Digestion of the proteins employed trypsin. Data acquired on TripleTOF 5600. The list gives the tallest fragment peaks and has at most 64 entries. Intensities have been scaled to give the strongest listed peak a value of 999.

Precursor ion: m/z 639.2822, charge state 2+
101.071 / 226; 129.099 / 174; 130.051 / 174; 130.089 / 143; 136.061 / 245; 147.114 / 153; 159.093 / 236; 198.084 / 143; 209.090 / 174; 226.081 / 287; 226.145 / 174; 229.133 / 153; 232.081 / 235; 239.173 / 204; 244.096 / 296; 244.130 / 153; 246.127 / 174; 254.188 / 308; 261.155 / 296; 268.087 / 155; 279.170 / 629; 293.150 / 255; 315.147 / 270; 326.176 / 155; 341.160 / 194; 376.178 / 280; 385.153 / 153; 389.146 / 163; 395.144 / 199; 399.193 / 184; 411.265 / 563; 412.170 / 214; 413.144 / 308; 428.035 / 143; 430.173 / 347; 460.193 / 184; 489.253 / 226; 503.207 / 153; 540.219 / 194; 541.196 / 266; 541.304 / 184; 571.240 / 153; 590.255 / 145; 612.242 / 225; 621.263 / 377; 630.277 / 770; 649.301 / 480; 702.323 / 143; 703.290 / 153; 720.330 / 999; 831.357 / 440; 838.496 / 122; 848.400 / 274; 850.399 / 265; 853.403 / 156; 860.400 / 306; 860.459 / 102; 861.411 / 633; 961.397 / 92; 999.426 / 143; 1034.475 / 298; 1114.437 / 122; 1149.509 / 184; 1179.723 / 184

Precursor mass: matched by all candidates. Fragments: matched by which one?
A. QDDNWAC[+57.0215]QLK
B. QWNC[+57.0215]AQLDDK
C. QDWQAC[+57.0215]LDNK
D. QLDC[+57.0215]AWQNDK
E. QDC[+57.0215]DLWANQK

Option C.

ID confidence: 0.99
Ions assigned: 147.114 -> y1, 261.155 -> y2, 376.178 -> y3, 649.301 -> y5, 720.330 -> y6, 848.400 -> y7, 1034.475 -> y8, 1149.509 -> y9, 244.096 -> b2, 430.173 -> b3, 244.130 -> y2-NH3, 702.323 -> y6-H2O, 831.357 -> y7-NH3, 226.081 -> b2-H2O, 412.170 -> b3-H2O, 413.144 -> b3-NH3, 540.219 -> b4-H2O, 541.196 -> b4-NH3, 612.242 -> b5-NH3, 1114.437 -> b9-NH3, 101.071 -> a1, 630.277 -> precursor-H2O 2+, 315.147 -> int WQ, 159.093 -> imm(W)